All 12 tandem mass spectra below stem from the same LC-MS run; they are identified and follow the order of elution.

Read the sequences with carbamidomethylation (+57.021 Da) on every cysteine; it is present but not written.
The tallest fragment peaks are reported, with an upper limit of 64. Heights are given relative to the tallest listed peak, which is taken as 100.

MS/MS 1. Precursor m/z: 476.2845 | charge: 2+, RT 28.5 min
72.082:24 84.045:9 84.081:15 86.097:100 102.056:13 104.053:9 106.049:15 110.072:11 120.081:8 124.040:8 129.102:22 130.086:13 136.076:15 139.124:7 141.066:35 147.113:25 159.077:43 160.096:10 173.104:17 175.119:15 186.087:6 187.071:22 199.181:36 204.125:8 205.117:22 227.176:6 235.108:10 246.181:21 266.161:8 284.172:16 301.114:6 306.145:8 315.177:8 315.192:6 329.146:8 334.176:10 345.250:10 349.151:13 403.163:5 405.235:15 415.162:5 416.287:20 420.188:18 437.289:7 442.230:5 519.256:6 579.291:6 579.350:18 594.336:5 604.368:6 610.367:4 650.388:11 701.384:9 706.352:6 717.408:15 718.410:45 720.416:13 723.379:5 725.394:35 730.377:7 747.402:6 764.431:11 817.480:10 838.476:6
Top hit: IIDAAALHK
Confidence in the match: 99%
Assigned peaks:
imm K-17	84.081
imm L/I	86.097
imm H	110.072
y1-18	129.102
y1-17	130.086
y1	147.113
a2	199.181
b2	227.176
y2-18	266.161
y2	284.172
internal DAAA	329.146
y6	610.367
b7-18	650.388
y7	725.394
y8	838.476
Probably co-isolated: GENAYAVVK [z=2] - b2 187.071, y2 246.181, b3 301.114, y3 345.250, y4 416.287, y5 579.350, y7 764.431

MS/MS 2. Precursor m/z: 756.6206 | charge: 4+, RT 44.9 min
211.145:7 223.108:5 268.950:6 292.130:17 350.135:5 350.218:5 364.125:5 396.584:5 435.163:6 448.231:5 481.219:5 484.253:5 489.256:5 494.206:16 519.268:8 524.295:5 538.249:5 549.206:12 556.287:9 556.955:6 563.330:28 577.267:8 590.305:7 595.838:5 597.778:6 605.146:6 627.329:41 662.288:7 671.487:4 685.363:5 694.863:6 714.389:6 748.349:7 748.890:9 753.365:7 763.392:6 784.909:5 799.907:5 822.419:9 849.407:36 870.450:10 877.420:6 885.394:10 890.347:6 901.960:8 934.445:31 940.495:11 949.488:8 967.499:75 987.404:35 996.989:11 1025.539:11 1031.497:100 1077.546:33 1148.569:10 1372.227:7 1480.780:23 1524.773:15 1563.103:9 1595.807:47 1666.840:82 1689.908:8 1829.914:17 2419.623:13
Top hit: GEYQVIHLHPVNHAAYYPGSYPM(ox)HVK
Confidence in the match: 90%
Assigned peaks:
internal YQ	292.130
b3	350.135
internal VIH	350.218
internal HPVN	448.231
internal PVNHA	519.268
b15(3+)	556.287
y5-64	563.330
b5	577.267
internal PVNHAA	590.305
y10(2+)	597.778
y5	627.329
y8-64	870.450
y7	877.420
y8	934.445
b8	940.495
y9-64	967.499
b17(2+)	996.989
y9	1031.497
b9	1077.546
b13	1524.773
b14	1595.807
b15	1666.840
b16	1829.914

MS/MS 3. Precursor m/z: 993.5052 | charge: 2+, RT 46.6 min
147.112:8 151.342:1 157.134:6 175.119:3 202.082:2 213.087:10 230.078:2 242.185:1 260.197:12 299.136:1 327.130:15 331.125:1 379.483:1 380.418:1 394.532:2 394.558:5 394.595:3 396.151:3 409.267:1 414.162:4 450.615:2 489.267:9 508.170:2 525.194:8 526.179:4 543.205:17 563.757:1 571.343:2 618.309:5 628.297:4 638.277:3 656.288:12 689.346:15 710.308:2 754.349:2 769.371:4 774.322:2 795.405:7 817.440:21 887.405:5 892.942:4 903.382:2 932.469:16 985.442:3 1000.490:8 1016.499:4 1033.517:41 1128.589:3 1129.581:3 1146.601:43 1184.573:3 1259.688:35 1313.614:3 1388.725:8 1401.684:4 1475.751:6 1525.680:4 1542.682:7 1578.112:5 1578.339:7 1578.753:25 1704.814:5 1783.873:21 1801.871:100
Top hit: ALPDNSELLTDKAENDLK
Confidence in the match: 99%
Assigned peaks:
y1	147.112
a2	157.134
internal NS	202.082
internal PD	213.087
internal DN	230.078
y2-18	242.185
y2	260.197
internal PDN	327.130
internal NSE	331.125
internal PDNS	414.162
y4	489.267
internal PDNSE	543.205
y5	618.309
internal PDNSEL	656.288
y6	689.346
y14(2+)	795.405
y7	817.440
y8	932.469
y9	1033.517
y10-18	1128.589
y10-17	1129.581
y10	1146.601
y11	1259.688
y12	1388.725
y13	1475.751
y15	1704.814
y16-18	1783.873
y16	1801.871

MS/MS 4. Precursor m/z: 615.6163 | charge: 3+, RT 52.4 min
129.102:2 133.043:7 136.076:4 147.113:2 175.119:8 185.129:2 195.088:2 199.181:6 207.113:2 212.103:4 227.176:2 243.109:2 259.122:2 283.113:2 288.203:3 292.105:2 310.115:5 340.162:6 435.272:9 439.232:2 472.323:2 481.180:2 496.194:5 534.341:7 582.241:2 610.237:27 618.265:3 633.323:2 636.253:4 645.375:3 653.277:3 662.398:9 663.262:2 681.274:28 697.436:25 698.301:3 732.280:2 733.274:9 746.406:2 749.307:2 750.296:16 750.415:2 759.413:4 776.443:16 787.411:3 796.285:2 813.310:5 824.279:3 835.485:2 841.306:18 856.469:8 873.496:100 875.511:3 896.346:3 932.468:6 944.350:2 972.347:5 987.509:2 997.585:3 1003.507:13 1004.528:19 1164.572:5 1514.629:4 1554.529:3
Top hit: HGDWNACMPNQVFLR
Confidence in the match: 99%
Assigned peaks:
imm C(cam)	133.043
y1	175.119
b2	195.088
internal PN	212.103
internal NQ	243.109
y2	288.203
b3-18	292.105
b3	310.115
internal PNQ	340.162
y3	435.272
internal PNQV	439.232
b4	496.194
y4	534.341
a5	582.241
b5	610.237
y5-17	645.375
a6	653.277
y5	662.398
b6-18	663.262
b6	681.274
y6-17	759.413
y6	776.443
a7	813.310
b7-17	824.279
b7	841.306
y7-17	856.469
y7	873.496
a8	944.350
b8	972.347
y8-17	987.509
y8	1004.528
y9	1164.572
Probably co-isolated: LIAGELTDELR [z=2] - b2 227.176, y5 633.323, y6 746.406, y8 932.468, y9 1003.507

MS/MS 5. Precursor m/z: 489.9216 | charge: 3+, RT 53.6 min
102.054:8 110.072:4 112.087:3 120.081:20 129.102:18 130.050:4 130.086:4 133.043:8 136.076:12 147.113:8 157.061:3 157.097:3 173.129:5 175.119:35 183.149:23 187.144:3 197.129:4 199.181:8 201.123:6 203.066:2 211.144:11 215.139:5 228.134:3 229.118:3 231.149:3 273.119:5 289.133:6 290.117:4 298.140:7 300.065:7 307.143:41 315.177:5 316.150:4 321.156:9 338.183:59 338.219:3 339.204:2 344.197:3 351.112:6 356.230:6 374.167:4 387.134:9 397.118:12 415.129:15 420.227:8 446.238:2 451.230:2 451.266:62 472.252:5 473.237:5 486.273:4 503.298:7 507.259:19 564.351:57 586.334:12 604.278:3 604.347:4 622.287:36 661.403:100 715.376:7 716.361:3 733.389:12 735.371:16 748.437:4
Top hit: KNLFTELDSICK
Confidence in the match: 99%
Assigned peaks:
imm E	102.054
imm F	120.081
y1-18	129.102
y1-17	130.086
imm C(cam)	133.043
y1	147.113
y2-18	289.133
y2-17	290.117
internal LDS-18	298.140
y2	307.143
internal LDS	316.150
b3-18	338.219
b3-17	339.204
b3	356.230
y3	420.227
b8-18(2+)	472.252
b4-17	486.273
b4	503.298
y4	507.259
b5-18	586.334
y5-18	604.278
b5	604.347
y5	622.287
b6-18	715.376
b6-17	716.361
b6	733.389
y6	735.371

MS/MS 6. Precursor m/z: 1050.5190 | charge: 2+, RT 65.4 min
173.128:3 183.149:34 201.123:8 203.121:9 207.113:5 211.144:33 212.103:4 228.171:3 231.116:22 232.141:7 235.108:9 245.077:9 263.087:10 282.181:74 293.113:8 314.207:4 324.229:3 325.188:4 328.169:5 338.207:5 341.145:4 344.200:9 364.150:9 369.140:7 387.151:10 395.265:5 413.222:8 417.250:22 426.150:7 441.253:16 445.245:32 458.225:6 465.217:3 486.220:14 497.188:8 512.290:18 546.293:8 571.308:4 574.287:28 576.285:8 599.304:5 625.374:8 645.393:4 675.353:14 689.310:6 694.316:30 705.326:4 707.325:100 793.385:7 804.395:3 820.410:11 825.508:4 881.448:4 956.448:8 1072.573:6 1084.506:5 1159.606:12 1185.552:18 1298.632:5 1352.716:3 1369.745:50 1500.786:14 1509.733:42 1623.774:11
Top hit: SLLYNPNITQYVPSYDGR
Confidence in the match: 90%
Assigned peaks:
a2	173.128
b2	201.123
y2	232.141
b3	314.207
internal PNI	325.188
b5-17	574.287
y6	694.316
y7	793.385
y8	956.448
y9	1084.506
y10	1185.552
y11	1298.632
y13	1509.733
y14	1623.774

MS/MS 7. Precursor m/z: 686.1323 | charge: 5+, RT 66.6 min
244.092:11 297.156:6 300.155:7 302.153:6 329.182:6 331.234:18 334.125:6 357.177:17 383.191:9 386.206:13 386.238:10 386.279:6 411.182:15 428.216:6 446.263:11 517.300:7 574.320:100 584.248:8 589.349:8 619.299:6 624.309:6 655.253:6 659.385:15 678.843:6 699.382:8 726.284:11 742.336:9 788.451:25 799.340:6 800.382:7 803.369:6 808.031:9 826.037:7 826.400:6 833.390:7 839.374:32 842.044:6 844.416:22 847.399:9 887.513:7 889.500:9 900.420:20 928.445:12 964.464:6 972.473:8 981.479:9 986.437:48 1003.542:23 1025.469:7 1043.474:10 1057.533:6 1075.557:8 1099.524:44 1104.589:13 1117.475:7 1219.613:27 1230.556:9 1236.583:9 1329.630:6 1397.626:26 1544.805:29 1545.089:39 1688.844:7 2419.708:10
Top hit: VMAMAHEDAIFLHCLPSFHDTNTTIGADIAK
Confidence in the match: 90%
Assigned peaks:
internal GAD	244.092
internal DAI	300.155
b3	302.153
y3	331.234
internal MAM	334.125
internal IGAD	357.177
internal LHC	411.182
y4	446.263
y5	517.300
y6	574.320
internal PSFHD	584.248
y13(2+)	678.843
y8	788.451
y16(2+)	844.416
y9	889.500
y10	1003.542
y11	1104.589
y12	1219.613
b12	1329.630

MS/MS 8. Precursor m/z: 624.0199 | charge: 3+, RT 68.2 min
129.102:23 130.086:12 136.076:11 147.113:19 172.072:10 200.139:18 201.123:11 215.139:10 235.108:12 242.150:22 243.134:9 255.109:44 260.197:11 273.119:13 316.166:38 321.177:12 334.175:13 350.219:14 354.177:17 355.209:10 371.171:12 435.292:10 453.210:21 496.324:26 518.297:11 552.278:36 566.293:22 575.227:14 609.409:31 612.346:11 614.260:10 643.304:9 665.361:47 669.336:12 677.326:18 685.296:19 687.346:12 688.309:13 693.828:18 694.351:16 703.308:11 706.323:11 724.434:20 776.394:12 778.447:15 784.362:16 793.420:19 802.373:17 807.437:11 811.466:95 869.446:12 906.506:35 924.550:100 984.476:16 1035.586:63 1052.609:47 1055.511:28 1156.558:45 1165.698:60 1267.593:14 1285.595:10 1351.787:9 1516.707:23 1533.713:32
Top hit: NGTVFSVLQLSDLHVIK
Confidence in the match: 99%
Assigned peaks:
y1-18	129.102
y1-17	130.086
y1	147.113
b2	172.072
internal TV	201.123
internal FS	235.108
internal LQ	242.150
b3-18	255.109
y2	260.197
b3	273.119
internal VFS-18	316.166
internal VFS	334.175
internal LHV	350.219
b4-18	354.177
internal SDLH	453.210
y4	496.324
y9-17(2+)	518.297
y5	609.409
b7-18	687.346
y6	724.434
y7	811.466
y8	924.550
y9-17	1035.586
y9	1052.609
y10	1165.698
y12	1351.787
Probably co-isolated: EGFMQIAAIFTETADQEKEHAK [z=4] - y3 355.209, y5 612.346, b6 706.323, y7 869.446, y8 984.476, y9 1055.511, y10 1156.558, y11 1285.595, y13 1533.713

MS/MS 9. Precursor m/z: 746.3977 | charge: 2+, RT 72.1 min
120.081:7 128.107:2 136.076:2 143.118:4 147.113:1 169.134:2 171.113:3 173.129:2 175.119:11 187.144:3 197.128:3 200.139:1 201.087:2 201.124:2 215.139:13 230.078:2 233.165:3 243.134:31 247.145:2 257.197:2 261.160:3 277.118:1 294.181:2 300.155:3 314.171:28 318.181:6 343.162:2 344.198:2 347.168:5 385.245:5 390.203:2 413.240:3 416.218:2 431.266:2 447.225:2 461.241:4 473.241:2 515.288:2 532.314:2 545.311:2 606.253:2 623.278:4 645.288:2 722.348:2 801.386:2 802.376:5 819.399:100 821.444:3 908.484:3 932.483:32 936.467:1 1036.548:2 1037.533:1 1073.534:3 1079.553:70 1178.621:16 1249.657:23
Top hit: LEAVFLPVFEGDR
Confidence in the match: 99%
Assigned peaks:
imm F	120.081
internal AV-28	143.118
internal PV-28	169.134
internal AV	171.113
y1	175.119
internal PV	197.128
internal EA	201.087
a2	215.139
internal FL-28	233.165
b2	243.134
internal VF	247.145
internal FL	261.160
internal FE	277.118
internal EAV	300.155
b3	314.171
internal AVF	318.181
internal PVF	344.198
y3	347.168
a4	385.245
b4	413.240
internal AVFL	431.266
internal EAVF	447.225
internal PVFE	473.241
y5-17	606.253
y5	623.278
internal PVFEGD	645.288
y6	722.348
y7-18	801.386
y7-17	802.376
y7	819.399
y8	932.483
y9	1079.553
y10	1178.621
y11	1249.657

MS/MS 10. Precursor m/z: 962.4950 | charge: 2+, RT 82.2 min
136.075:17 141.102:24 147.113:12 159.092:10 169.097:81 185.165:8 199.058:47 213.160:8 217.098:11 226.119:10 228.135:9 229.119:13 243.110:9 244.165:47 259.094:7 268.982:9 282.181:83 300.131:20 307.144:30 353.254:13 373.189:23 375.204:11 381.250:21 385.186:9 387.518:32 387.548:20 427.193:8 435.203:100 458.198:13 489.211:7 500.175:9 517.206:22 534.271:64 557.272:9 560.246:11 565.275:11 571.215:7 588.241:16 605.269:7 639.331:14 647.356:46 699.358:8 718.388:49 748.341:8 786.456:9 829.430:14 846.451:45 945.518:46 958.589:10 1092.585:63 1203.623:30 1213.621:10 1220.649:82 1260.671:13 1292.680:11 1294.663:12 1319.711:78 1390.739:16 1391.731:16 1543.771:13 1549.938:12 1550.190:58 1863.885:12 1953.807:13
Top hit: FSANNAVQFVQALVGACK
Confidence in the match: 99%
Assigned peaks:
y1	147.113
internal LV-28	185.165
internal LV	213.160
b2-18	217.098
internal VQ	228.135
internal ANN	300.131
y2	307.144
internal VQF	375.204
y4	435.203
b5-17	517.206
y5	534.271
b6-17	588.241
b6	605.269
y6	647.356
y7	718.388
y8-17	829.430
y8	846.451
y9	945.518
y10	1092.585
y11-17	1203.623
y11	1220.649
y12	1319.711

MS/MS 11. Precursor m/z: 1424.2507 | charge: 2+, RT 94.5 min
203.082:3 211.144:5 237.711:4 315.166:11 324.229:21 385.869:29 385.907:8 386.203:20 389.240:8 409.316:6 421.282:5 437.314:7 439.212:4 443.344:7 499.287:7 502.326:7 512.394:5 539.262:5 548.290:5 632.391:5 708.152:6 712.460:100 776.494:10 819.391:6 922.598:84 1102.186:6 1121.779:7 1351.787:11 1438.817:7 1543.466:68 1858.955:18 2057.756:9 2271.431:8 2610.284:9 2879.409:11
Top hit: NTVAIFETLADYASNDTVPIPLLIEK
Confidence in the match: 90%
Assigned peaks:
internal PI	211.144
b3	315.166
internal IPL	324.229
b4	386.203
y3	389.240
internal PIPL	421.282
internal IPLL	437.314
b5	499.287
y4	502.326
y6	712.460
y8	922.598
y12	1351.787
y13	1438.817

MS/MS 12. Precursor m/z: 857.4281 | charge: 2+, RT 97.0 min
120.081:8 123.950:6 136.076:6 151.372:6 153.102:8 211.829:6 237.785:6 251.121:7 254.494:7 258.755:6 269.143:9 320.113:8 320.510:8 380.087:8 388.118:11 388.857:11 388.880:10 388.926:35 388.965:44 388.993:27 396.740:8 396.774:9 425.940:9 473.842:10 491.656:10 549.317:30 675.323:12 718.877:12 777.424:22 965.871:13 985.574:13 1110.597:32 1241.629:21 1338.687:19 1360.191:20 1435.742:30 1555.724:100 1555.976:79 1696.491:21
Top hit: MFPPMAYVLDLFNR
Confidence in the match: 90%
Assigned peaks:
imm F	120.081
imm Y	136.076
a2	251.121
y4	549.317
y6	777.424
y9	1110.597
y10	1241.629
y11	1338.687
y12	1435.742

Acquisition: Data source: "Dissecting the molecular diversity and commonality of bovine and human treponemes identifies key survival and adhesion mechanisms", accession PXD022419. Conditions of this sample: organism: Treponema phagedenis; material: cell pellet. Protease used: trypsin. Acquired on Q Exactive.